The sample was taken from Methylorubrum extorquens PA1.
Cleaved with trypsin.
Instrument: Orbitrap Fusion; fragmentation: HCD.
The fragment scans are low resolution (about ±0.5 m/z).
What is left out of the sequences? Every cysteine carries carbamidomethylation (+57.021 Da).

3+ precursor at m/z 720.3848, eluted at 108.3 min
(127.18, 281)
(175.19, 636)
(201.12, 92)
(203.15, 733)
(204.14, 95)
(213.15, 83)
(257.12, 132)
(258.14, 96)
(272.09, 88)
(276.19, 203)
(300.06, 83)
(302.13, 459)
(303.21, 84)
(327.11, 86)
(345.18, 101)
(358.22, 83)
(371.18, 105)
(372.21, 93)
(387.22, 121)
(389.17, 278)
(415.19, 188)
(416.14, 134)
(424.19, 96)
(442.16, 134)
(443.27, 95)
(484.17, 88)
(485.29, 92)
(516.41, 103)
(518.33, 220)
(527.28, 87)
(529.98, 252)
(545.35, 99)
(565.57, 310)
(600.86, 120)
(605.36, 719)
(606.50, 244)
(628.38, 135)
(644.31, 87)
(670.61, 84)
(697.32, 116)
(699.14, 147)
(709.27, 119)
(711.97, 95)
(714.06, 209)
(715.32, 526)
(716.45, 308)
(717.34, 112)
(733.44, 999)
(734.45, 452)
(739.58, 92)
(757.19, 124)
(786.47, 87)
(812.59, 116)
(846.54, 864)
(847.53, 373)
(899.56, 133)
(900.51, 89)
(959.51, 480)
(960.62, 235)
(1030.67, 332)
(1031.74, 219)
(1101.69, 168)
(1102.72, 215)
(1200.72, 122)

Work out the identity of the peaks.
175.19 y_1 +R, 276.19 y_2 +T, 389.17 y_3 +L, 518.33 y_4 +E, 605.36 y_5 +S, 733.44 y_6 +Q, 846.54 y_7 +I, 1030.67 y_9 +AL, 1101.69 y_10 +A, 203.15 b_2 +AM, 302.13 b_3 +V, 415.19 b_4 +L, 529.98 b_11^2, 565.57 b_12^2 +A, 714.06 b_15^2 +ALI, 545.35 a_6, 600.86 y_11^2 or b_13^2, 812.59 b_17-18^2 or b_9-18, 959.51 b_10 or y_8, 1200.72 y_11 or b_13, 606.50 y_5 M+1, 734.45 y_6 M+1, 847.53 y_7 M+1, 1031.74 y_9 M+1

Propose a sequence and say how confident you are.
- AMVLSADAAEVAALIQSELTR	near certain, 99%

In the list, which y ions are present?
y1, y2, y3, y4, y5, y6, y7, y9 and y10.

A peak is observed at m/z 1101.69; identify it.
The signal at m/z 1101.69 is annotated y_10: the last 10 residues (AALIQSELTR), charge 1+.